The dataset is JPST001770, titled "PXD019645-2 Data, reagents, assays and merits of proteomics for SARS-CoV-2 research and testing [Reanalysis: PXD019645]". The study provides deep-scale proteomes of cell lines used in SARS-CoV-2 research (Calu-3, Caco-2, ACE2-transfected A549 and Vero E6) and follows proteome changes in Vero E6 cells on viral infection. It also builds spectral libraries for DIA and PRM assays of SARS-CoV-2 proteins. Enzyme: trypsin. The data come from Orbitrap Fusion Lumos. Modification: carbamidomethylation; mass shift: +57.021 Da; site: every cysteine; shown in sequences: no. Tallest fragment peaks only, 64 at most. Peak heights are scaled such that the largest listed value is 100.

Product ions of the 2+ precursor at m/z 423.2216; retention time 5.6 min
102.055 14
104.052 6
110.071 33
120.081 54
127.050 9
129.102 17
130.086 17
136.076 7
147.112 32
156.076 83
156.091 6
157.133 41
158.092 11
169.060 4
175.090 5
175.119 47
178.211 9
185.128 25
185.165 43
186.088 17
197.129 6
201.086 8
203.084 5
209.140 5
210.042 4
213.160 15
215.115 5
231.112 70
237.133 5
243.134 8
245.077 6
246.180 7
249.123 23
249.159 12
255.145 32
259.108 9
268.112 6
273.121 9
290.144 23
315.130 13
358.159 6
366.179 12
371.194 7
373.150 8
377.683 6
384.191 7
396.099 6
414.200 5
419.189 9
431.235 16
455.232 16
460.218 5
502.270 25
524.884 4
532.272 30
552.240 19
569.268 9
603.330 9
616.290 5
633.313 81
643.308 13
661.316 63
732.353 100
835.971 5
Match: IAELEDR (prob. 0.99)
Cleavages seen: 6 of 6 | Measured neutral mass: 844.429 Da | Residues whose order the peaks leave open: none
Peak labels: [(175.119, "y1"), (290.144, "y2"), (419.189, "y3"), (532.272, "y4"), (661.316, "y5"), (732.353, "y6"), (185.128, "b2"), (158.092, "y1-NH3"), (273.121, "y2-NH3"), (643.308, "y5-H2O"), (157.133, "a2"), (358.159, "internal LED"), (102.055, "imm. E")]